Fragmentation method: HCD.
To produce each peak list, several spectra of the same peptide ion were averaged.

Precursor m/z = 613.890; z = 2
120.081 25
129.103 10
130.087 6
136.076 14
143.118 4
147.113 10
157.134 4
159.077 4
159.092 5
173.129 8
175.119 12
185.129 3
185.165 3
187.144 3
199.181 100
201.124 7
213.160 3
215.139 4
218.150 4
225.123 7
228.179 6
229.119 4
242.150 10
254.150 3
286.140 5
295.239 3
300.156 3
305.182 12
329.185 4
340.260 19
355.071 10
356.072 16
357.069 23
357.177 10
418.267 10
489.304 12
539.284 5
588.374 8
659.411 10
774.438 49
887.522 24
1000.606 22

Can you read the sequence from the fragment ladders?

Precursor (2+) at m/z 613.890: neutral mass 1225.765 Da.

Take water plus a proton (19.018) as the start and read the y series from the C-terminus:
y1 147.113: +128.095 = K
y2 218.150: +71.037 = A
y3 305.182: +87.032 = S
y4 418.267: +113.085 = L/I
y5 489.304: +71.037 = A
y6 588.374: +99.070 = V
y7 659.411: +71.037 = A
y8 774.438: +115.027 = maybe D
y9 887.522: +113.084 = L/I
y10 1000.606: +113.084 = L/I
Step from the last y ion to MH+: 226.17 = maybe L/I + L/I

Sequence with mass gaps: [226.17]LL[115.027]AVALSAK. Read L as L or I.

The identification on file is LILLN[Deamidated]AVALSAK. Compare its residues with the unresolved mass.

226.17: LI, 226.168 by calculation
115.027: N[Deamidated], 115.027 by calculation
Peptide mass: 1225.765 Da (calculated).

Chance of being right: 99%
Peak identities: 129.103 y_1-H2O; 130.087 y_1-NH3; 147.113 y_1; 157.134 internal-AL-CO; 159.077 internal-SA; 185.129 internal-AL; 199.181 a_2; 201.124 y_2-NH3; 218.150 y_2; 229.119 internal-LN[Deamidated]; 242.150 internal-AVA; 286.140 internal-N[Deamidated]AV; 300.156 internal-LN[Deamidated]A; 305.182 y_3; 340.260 b_3; 357.177 internal-N[Deamidated]AVA; 418.267 y_4; 489.304 y_5; 588.374 y_6; 659.411 y_7; 774.438 y_8; 887.522 y_9; 1000.606 y_10